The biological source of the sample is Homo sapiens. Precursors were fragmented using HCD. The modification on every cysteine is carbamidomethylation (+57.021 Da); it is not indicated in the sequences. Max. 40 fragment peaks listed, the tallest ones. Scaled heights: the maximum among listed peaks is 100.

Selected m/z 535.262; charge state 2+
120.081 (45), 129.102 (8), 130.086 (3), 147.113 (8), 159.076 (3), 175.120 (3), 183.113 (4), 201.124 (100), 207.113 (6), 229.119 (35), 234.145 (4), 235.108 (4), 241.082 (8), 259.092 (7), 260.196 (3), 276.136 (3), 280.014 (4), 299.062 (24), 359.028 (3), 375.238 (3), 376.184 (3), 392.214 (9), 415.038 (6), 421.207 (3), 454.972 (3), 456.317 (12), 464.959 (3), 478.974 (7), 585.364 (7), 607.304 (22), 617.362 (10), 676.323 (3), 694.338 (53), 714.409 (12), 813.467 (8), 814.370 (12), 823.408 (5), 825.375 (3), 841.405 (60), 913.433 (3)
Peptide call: DLFSSQSASK, probability 0.99
PTMs: none
Formula: C45H72N12O18
Matched intensity: 71%
Cleavages seen: 6 of 9
Source protein: WASH complex subunit 2A (WASHC2A, Q641Q2)
Organism: Homo sapiens
Measured neutral mass: 1068.509 Da
Ion assignments:
120.081 45 immonium F
129.102 8 y1-18
130.086 3 y1-17
147.113 8 y1
159.076 3 int. SA
175.120 3 unassigned
183.113 4 unassigned
201.124 100 a2
207.113 6 int. FS-28
229.119 35 b2
234.145 4 y2
235.108 4 int. FS
241.082 8 unassigned
259.092 7 unassigned
260.196 3 unassigned
276.136 3 unassigned
280.014 4 unassigned
299.062 24 unassigned
359.028 3 unassigned
375.238 3 unassigned
376.184 3 b3
392.214 9 y4
415.038 6 unassigned
421.207 3 y8^2
454.972 3 unassigned
456.317 12 unassigned
464.959 3 unassigned
478.974 7 unassigned
585.364 7 unassigned
607.304 22 y6
617.362 10 unassigned
676.323 3 y7-18
694.338 53 y7
714.409 12 unassigned
813.467 8 unassigned
814.370 12 unassigned
823.408 5 unassigned
825.375 3 unassigned
841.405 60 y8
913.433 3 unassigned